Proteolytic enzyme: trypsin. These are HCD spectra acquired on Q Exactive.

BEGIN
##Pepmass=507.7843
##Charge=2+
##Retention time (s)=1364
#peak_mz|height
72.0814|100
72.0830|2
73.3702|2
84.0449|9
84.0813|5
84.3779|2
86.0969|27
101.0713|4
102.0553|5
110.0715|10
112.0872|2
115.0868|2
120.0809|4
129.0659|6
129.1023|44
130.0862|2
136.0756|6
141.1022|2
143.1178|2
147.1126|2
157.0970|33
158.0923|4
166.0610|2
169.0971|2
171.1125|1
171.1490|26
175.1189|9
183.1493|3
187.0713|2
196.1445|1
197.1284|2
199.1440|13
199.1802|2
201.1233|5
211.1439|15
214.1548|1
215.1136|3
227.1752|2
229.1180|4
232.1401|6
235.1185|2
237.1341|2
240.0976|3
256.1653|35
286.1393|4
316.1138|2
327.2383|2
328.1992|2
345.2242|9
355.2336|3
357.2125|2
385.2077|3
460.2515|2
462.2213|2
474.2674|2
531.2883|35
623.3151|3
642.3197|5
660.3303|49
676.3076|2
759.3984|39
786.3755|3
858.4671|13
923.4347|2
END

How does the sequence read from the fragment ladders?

The precursor has m/z 507.7843 and charge 2+, which gives a neutral mass of 1013.554 Da.

y ions read from the C-terminal end; the starting point is water plus a proton (19.018):
y1 175.1189: +156.1011 = R
y2 232.1401: +57.0212 = G
y3 345.2242: +113.0841 = L/I
y4 474.2674: +129.0432 = E
y5 531.2883: +57.0209 = G
y6 660.3303: +129.0420 = E
y7 759.3984: +99.0681 = V
y8 858.4671: +99.0687 = V
Mass difference, last y ion to MH+: 156.09 = a gap (could be R, or G + V, in either order)

From the N-terminus, the b series, with one proton (1.007) as its origin:
b ion 157.0970: +156.0897 = a gap (could be R, or G + V, in either order)
b ion 256.1653: +99.0683 = V
b ion 355.2336: +99.0683 = V

Combined: (156.0897 Da)VVEGELGR. These steps give only the mass of each gap. L is written for L/I.

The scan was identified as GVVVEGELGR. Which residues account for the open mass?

GV weighs 156.090, for the gap of 156.0897.
Its calculated mass is 1013.551 Da, and the precursor gives 1013.554.

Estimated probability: 99%
What each peak is:
72.08: V immonium
660.33: y6
129.10: a2
759.40: y7
256.17: b3
531.29: y5
157.10: b2
86.10: L/I immonium
171.15: internal VV-CO
858.47: y8
199.14: internal VV
175.12: y1
84.04: E-H2O immonium
345.22: y3
232.14: y2
102.06: E immonium
201.12: internal VE-CO
642.32: y6-H2O
229.12: internal VE
158.09: y1-NH3
286.14: internal VEG
385.21: internal VVEG
215.11: y2-NH3
355.23: b4
143.12: internal LG-CO
187.07: internal EG
474.27: y4
112.09: R-NH3 immonium
328.20: y3-NH3
316.11: internal EGE
327.24: a4
171.11: internal LG